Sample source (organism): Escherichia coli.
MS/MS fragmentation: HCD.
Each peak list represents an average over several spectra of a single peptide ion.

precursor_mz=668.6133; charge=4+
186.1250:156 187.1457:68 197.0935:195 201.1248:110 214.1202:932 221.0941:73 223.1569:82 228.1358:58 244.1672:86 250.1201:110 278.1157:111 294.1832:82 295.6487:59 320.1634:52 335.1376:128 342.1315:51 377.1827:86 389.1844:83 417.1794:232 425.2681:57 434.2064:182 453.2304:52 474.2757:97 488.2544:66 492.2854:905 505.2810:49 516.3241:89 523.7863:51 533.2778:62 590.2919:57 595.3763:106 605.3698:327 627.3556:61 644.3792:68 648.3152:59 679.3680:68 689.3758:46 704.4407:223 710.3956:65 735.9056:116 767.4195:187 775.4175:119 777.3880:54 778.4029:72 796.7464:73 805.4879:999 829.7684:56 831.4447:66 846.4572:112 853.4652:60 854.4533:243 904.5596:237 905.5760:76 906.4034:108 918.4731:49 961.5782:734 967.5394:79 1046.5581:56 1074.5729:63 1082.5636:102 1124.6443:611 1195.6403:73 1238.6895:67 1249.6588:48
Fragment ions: {"a2": 186.1250, "b2-NH3": 197.0935, "b2": 214.1202, "y3": 425.2681, "y10-NH3++": 533.2778, "y5": 595.3763, "y6": 710.3956, "y7": 767.4195, "y8": 854.4533, "y9": 967.5394, "y10": 1082.5636, "y11": 1195.6403, "y12-NH3": 1249.6588}
Assignment: VNVWLHKETANIALDLSGDGLHLR 0.90
Mods: none; Monoisotopic mass: 2670.4242 Da; Intensity explained: 23%; Bonds covered: 9 of 23